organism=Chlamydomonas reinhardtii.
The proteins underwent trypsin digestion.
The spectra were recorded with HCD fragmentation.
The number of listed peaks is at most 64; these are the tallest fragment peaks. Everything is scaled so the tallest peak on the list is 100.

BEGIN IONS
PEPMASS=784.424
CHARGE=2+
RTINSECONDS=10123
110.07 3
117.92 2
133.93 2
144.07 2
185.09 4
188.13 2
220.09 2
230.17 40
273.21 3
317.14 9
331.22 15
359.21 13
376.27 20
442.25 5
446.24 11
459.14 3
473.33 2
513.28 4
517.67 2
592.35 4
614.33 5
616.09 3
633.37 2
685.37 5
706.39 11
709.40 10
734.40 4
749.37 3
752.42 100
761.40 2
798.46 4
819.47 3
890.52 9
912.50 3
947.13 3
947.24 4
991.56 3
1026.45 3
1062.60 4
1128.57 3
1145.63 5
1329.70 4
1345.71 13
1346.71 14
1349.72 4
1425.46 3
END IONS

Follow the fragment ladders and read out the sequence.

Taking the precursor at m/z 784.424 with its charge of 2+, we get a neutral mass of 1566.833 Da.

From the C-terminus, the y series, with water plus one proton (19.018) as its origin:
y1 376.27: +357.25 = K(+229.16)
y3 592.35: +216.08 = a gap consistent with D + T, or E + S
y4 706.39: +114.04 = N
y5 819.47: +113.08 = L/I
y6 890.52: +71.05 = A
y7 991.56: +101.04 = T
y8 1062.60: +71.04 = A
Step from the final y ion to the whole peptide (MH+): 505.24 = a gap consistent with E + M(+15.99), after taking off the terminal +229.16

The b-ion series, read from the N-terminus, with a start of 1.007 (one proton):
b1 359.21: +358.20 = E with the terminal +229.16
b(n) 749.37: +390.16 = residues not identified by this step

From b 359.21, y 1062.60 and the neutral mass: 147.04 = M(+15.99)

Putting the steps together: [TMT6plex]-EM[Oxidation]ATALN[216.08]K[TMT6plex]. This is not a full sequence. Each L may be isoleucine.

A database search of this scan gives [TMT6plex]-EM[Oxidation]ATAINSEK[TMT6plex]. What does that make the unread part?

216.08 Da is SE, whose residues add up to 216.075.
Peptide mass: 1566.833 Da (calculated).

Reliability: firm
Fragment matches:
230.17	cleaved tag
331.22	a(1)
359.21	b(1)
376.27	y(1)
442.25	b(2)-64
513.28	b(3)-64
592.35	y(3)
614.33	b(4)-64
685.37	b(5)-64
706.39	y(4)
749.37	b(5)
752.42	precursor-64^2
798.46	b(6)-64
819.47	y(5)
890.52	y(6)
912.50	b(7)-64
991.56	y(7)
1062.60	y(8)
1128.57	b(9)-64
1145.63	y(9)-64